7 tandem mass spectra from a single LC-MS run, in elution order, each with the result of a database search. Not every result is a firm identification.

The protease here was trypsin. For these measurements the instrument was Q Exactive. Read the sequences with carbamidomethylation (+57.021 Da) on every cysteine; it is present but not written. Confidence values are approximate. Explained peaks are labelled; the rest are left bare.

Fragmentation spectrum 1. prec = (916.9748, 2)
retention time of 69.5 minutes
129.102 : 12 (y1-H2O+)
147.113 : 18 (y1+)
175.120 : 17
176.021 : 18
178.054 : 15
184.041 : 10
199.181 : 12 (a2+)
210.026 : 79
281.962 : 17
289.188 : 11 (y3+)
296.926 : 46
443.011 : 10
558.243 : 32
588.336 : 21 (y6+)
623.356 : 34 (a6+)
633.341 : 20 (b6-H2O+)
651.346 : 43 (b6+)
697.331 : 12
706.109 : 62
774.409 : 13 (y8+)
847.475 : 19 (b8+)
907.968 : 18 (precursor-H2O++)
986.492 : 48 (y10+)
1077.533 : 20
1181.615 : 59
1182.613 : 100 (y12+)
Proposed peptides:
* IIEASHPVPDAN[Deamidated]GLEAAK (good, 85%)
Modified residues: deamidation on N12
Monoisotopic mass: 1831.9316 Da
Precursor neutral mass: 1831.935 Da

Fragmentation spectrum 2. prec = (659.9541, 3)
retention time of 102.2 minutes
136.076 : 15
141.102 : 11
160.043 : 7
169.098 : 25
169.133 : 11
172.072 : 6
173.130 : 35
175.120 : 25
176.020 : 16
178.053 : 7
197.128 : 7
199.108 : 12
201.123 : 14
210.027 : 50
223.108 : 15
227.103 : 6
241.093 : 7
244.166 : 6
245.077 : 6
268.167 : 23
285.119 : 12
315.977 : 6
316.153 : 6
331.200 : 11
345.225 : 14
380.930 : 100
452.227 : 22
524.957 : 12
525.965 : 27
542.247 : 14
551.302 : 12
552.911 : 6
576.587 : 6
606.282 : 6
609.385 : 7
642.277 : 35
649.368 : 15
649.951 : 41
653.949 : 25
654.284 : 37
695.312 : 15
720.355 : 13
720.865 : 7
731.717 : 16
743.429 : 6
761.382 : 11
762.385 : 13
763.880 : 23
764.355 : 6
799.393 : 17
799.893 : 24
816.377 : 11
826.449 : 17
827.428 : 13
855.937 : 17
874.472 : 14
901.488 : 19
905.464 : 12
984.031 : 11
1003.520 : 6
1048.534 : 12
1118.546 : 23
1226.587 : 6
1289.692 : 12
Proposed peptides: no confident match
Precursor neutral mass: 1976.840 Da

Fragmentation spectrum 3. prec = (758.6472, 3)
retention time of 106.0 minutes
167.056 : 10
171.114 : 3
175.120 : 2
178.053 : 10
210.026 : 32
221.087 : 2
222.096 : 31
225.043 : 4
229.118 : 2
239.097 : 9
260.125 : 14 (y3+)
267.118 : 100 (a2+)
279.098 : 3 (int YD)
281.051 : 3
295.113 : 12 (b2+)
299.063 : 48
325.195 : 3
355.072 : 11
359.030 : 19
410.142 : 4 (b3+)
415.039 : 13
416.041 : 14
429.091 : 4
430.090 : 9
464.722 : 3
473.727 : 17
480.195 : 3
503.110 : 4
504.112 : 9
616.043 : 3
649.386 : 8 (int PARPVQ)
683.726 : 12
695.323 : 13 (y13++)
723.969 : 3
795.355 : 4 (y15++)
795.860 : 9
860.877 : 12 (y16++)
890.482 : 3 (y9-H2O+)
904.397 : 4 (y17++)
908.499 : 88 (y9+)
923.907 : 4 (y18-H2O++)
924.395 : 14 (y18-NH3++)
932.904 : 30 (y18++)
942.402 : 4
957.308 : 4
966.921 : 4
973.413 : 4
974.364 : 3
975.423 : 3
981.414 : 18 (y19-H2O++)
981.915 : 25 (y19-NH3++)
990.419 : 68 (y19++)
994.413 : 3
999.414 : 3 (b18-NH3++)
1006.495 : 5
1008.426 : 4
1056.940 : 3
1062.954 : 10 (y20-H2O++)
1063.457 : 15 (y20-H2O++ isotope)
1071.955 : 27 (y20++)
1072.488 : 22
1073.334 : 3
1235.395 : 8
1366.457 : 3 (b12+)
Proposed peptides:
* MYDGSMAEWAADPARPVQPGS and a calcium ion in place of two protons (+37.947 Da), position not fixed by the fragments (tentative, 40%)
Precursor neutral mass: 2272.920 Da

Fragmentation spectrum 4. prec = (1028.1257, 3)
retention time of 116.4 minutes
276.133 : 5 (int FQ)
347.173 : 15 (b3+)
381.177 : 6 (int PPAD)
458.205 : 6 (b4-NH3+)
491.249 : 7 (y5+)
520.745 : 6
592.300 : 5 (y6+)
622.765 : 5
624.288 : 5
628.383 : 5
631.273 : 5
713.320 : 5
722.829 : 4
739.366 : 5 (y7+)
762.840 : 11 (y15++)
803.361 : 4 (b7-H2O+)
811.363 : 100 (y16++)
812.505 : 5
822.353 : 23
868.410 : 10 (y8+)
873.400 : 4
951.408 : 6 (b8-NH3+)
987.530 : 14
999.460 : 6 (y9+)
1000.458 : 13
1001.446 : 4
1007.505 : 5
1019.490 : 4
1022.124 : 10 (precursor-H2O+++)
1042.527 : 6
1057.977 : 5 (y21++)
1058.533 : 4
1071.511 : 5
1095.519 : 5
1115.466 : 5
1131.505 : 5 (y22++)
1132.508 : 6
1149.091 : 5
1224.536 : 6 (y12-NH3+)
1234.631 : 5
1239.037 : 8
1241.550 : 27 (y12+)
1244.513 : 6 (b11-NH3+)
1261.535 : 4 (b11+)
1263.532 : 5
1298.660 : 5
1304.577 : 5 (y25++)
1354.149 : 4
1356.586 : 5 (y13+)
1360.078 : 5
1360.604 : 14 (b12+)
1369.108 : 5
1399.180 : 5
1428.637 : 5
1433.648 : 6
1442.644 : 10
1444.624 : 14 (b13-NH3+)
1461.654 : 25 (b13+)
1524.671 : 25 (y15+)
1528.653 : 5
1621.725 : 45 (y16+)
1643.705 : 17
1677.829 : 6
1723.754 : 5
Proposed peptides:
* QAFQMTNFAAEVTPPADGNAMEFTGSAEK plus a sodium ion in place of a proton (+21.982 Da), site not determined (good, 90%)
Precursor neutral mass: 3081.355 Da

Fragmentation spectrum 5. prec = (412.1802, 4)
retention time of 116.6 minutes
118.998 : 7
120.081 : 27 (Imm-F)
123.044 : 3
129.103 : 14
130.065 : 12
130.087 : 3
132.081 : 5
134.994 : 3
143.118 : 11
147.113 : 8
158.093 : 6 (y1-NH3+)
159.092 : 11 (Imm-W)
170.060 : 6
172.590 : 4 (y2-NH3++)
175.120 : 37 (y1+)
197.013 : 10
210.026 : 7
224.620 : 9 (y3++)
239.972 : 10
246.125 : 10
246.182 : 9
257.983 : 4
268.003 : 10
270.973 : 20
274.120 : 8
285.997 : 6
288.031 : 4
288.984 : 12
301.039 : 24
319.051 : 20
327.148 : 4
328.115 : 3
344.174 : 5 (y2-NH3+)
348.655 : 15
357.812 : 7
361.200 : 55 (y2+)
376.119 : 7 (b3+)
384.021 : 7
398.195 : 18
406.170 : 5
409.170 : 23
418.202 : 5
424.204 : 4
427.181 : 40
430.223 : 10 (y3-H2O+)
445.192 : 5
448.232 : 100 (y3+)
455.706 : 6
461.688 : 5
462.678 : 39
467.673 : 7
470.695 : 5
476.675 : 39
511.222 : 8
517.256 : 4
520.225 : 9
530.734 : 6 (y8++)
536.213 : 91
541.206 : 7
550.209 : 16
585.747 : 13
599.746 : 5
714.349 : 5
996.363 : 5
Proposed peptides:
* MEDPLAQEFVSWR and a calcium ion in place of two protons (+37.947 Da), position not fixed by the fragments (tentative, 40%)
Precursor neutral mass: 1644.692 Da

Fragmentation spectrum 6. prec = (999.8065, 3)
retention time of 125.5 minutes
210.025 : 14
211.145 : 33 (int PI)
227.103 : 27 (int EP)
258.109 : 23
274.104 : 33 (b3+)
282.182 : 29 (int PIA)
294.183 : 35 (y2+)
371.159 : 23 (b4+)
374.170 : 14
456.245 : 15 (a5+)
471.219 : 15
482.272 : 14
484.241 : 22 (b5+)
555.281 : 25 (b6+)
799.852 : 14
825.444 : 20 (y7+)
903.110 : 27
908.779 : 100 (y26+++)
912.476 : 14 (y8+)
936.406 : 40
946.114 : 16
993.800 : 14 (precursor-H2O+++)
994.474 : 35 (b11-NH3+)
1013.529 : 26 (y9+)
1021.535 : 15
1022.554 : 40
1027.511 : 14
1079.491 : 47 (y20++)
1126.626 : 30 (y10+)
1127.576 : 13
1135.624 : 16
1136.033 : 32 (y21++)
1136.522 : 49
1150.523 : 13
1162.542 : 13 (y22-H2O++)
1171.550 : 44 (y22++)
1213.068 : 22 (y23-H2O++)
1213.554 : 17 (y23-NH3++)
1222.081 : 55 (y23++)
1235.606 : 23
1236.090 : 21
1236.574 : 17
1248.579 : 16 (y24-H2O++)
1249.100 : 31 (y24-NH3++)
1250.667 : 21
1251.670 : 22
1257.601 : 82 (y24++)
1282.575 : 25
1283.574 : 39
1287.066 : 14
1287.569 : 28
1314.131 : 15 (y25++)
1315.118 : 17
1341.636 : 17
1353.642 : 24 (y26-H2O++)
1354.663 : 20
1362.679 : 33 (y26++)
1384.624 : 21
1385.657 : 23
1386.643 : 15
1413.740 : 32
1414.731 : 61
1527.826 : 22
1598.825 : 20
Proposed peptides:
* SGEPIATAIGNLTYGESGDLTSPSFSLFK, carrying a calcium ion in place of two protons (+37.947 Da) at an undetermined site (tentative, 40%)
Precursor neutral mass: 2996.398 Da

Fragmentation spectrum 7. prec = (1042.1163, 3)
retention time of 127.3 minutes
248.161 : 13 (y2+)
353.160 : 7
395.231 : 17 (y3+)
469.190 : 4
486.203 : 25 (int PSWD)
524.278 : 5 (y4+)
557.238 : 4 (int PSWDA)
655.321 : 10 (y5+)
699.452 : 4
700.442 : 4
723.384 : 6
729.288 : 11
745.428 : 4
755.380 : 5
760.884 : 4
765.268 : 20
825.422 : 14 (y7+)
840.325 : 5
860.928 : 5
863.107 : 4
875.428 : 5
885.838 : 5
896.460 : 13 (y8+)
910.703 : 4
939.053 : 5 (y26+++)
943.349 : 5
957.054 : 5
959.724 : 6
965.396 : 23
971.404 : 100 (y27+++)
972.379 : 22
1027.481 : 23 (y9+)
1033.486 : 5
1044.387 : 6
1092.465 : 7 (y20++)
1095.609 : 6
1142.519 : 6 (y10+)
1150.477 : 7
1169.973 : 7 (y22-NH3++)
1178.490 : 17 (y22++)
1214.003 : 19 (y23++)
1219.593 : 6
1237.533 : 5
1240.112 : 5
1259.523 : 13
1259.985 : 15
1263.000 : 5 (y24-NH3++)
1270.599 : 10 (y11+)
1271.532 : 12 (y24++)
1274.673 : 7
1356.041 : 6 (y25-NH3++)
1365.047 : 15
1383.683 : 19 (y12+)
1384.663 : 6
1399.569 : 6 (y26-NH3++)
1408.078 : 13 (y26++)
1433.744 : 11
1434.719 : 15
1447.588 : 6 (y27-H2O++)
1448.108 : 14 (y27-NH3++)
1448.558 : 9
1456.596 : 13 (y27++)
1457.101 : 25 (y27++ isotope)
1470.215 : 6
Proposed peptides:
* LVPSWDAGDEGMTGATDLQDMAAVMEFTK + a potassium ion in place of a proton (+37.956 Da) (site open) (good, 90%)
Precursor neutral mass: 3123.327 Da